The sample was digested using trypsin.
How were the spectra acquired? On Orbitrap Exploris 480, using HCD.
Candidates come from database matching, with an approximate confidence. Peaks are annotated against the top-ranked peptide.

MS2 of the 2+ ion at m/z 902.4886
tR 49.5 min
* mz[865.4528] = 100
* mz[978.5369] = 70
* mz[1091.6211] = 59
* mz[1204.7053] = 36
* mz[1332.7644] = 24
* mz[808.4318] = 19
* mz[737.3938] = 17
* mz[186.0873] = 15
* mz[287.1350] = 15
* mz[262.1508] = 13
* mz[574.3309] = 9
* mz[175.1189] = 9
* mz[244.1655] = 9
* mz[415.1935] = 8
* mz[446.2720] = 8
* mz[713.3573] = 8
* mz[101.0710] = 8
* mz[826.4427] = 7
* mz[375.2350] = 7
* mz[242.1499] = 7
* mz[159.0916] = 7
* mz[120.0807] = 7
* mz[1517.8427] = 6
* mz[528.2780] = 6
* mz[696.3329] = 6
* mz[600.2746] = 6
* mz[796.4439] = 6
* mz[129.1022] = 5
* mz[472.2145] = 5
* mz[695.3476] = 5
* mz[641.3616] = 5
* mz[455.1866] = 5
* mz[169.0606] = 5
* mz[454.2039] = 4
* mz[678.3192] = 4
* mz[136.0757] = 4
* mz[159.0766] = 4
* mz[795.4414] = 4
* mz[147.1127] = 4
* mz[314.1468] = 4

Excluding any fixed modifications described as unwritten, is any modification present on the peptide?
No, nothing to report.

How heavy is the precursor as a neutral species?
Taking the proton mass 1.00728 off the m/z and then multiplying by 2 gives 1802.963 Da.

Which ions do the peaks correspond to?
175.1189 = y(1); 262.1508 = y(2); 375.2350 = y(3); 446.2720 = y(4); 574.3309 = y(5); 737.3938 = y(6); 808.4318 = y(7); 865.4528 = y(8); 978.5369 = y(9); 1091.6211 = y(10); 1204.7053 = y(11); 1332.7644 = y(12); 1517.8427 = y(14); 186.0873 = b(2); 287.1350 = b(3); 472.2145 = b(5); 600.2746 = b(6); 713.3573 = b(7); 826.4427 = b(8); 169.0606 = b(2)-NH3; 454.2039 = b(5)-H2O; 455.1866 = b(5)-NH3; 695.3476 = b(7)-H2O; 696.3329 = b(7)-NH3; 159.0766 = TG internal; 242.1499 = QL internal; 314.1468 = GQQ internal; 415.1935 = QTGQ internal; 101.0710 = imm. Q; 136.0757 = imm. Y

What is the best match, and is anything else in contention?
GQTGQQLLLGAYQALSR - 99%